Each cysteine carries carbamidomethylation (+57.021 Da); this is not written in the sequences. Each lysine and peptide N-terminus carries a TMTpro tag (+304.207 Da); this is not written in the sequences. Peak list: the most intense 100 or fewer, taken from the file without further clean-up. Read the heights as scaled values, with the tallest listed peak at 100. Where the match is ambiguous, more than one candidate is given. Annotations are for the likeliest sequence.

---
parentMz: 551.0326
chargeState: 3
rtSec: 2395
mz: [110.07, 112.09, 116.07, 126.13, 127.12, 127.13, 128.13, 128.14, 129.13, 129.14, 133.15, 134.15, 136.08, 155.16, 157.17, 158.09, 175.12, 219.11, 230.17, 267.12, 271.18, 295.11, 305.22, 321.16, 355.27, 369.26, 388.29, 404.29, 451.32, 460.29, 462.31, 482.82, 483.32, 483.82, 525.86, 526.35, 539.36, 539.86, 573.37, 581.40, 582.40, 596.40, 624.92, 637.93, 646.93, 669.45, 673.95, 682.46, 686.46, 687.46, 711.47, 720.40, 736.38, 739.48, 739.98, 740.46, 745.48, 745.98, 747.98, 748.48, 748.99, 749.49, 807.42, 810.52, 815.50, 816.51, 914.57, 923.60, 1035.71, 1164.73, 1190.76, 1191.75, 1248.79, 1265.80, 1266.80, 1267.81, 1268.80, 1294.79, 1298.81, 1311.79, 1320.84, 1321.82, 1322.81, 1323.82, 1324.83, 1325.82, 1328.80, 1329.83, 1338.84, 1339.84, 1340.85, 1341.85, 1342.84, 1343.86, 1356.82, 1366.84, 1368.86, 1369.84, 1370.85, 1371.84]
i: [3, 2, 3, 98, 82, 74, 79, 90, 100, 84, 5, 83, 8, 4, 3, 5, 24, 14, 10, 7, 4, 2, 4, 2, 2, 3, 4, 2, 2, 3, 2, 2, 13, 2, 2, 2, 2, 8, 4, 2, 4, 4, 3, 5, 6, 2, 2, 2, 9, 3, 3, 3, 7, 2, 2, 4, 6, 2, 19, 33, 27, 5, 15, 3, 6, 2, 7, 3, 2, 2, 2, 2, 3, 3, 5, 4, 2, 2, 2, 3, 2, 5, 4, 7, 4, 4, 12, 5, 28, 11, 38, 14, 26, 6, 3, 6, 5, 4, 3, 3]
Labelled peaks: 112.09 = immonium R-NH3 | 126.13 = tag reporter | 127.12 = tag reporter | 127.13 = tag reporter | 128.13 = tag reporter | 128.14 = tag reporter | 129.13 = tag reporter | 129.14 = tag reporter | 133.15 = tag reporter | 134.15 = tag reporter | 158.09 = y1-NH3 | 175.12 = y1 | 271.18 = y2-NH3 | 305.22 = cleaved tag | 369.26 = b1^2 | 460.29 = y4 | 483.32 = b3^2 | 483.82 = b3^2+i | 539.86 = b4^2 | 573.37 = y5 | 596.40 = b5^2 | 637.93 = b6-H2O^2 | 646.93 = b6^2 | 686.46 = y6 | 687.46 = y6+i | 815.50 = y7 | 816.51 = y7+i | 914.57 = y8
Interpretation: KVEILTALR (0.99)
PTMs: only the fixed ones
Molecular formula: C63[13C]14H137N15[15N]4O19
Calculated monoisotopic mass: 1650.0689 Da
Precursor error: +4.3 ppm
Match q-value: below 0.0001
Protein match: Protein LZIC (Lzic, Q8K3C3)
Location: 131-139
Species: Mus musculus
Measured neutral mass: 1650.076 Da
Residues the ladder does not order: A7-L8

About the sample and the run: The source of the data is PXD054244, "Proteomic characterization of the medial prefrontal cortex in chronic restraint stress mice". Material from Mus musculus was analysed. Chronic restraint stress was used to model depression in mice, and proteins of the medial prefrontal cortex were compared between stressed and control mice by TMT-labelled quantitative proteomics. Differential proteins were analysed for functional enrichment, pointing to synaptic function, autophagy and Wnt2b/beta-catenin signalling. Proteolysis was carried out with trypsin. The peptides were measured on Orbitrap Fusion Lumos.